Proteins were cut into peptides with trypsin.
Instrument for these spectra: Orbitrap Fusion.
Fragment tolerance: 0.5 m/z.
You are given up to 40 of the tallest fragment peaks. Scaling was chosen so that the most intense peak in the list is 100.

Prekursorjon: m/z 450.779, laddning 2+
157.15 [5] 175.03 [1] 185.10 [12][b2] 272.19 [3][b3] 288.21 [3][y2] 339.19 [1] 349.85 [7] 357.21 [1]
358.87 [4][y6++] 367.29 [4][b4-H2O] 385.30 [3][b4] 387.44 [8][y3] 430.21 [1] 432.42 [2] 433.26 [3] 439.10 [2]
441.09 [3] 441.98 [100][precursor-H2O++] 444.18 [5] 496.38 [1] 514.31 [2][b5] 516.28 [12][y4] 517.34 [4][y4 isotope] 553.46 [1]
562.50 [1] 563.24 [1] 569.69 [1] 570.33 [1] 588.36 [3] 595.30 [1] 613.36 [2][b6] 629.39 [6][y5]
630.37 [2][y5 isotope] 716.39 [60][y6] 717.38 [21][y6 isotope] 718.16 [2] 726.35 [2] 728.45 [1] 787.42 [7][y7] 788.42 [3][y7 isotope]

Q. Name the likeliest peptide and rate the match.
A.
1) IASLEVLR [very high, 99%]

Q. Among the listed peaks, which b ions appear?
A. b2, b3, b4, b5 and b6.

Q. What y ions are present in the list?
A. y2, y3, y4, y5, y6 and y7.